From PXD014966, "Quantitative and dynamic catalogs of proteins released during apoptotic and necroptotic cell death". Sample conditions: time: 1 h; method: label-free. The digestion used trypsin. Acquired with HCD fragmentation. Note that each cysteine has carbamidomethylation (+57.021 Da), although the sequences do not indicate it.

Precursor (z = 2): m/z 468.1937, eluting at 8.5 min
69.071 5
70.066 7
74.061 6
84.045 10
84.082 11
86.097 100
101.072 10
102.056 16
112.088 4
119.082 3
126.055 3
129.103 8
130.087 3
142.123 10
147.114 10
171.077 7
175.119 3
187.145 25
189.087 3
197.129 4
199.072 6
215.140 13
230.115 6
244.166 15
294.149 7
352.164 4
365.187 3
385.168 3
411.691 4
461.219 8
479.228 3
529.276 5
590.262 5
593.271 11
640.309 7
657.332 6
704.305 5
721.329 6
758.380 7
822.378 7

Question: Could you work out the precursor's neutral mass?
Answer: Computed: 934.373 Da. Method: (m/z − 1.00728) × 2.

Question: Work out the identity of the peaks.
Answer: y1 at 147.114 | y2 at 244.166 | y4 at 461.219 | y5 at 590.262 | y1-H2O at 129.103 | y1-NH3 at 130.087 | b2-H2O at 199.072 | a1 at 102.056 | a2 at 189.087 | imm(P) at 70.066 | imm(E-H2O) at 84.045 | imm(K-NH3) at 84.082

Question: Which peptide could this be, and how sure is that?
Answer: ESEEGCPK
Reliability: 0.99
Lower-ranked matches: none
Probable second peptide in the scan: ITQNNAM[+15.9949]K [z=2] - b2 at 215.140 | y2 at 294.149 | y3 at 365.187 | y4 at 479.228 | y5 at 593.271 | y6 at 721.329 | y7 at 822.378